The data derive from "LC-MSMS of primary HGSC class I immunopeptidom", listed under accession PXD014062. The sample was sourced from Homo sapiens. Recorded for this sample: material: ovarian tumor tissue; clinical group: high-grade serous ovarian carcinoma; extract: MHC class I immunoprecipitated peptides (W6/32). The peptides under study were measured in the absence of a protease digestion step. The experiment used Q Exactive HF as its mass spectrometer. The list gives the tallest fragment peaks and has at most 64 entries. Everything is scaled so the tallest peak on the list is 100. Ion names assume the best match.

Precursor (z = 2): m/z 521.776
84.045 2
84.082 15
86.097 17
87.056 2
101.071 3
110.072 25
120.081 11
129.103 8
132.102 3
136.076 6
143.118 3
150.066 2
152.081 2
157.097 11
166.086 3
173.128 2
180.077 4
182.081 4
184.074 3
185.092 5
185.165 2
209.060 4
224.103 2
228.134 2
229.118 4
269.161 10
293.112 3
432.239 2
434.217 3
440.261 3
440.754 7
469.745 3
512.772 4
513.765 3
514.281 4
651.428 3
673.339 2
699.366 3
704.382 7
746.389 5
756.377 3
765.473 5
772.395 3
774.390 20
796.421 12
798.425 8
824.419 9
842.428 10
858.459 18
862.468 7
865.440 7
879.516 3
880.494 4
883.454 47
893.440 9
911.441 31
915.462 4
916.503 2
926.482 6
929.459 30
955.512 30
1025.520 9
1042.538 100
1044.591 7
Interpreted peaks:
y1	132.102
y2	269.161
y7	858.459
y8	955.512
b2	185.092
b6	673.339
b7	774.390
b8	911.441
y8-NH3++	469.745
b3-H2O	224.103
b7-H2O	756.377
b8-H2O	893.440
a2	157.097
a8	883.454
precursor-H2O++	512.772
precursor	1042.538
FRQ internal	432.239
immonium Q-NH3	84.045
immonium L/I	86.097
immonium Q	101.071
immonium H	110.072
immonium F	120.081
Suggested sequence: SPGFRQTHL
Chance of being right: 0.99
Modifications: none
Elemental formula: C46H71N15O13
Backbone bonds with an ion: 5 of 8
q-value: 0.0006
Protein: Pleckstrin homology domain-containing family S member 1 (PLEKHS1, Q5SXH7)
Position in protein: 185-193
Protein's organism: Homo sapiens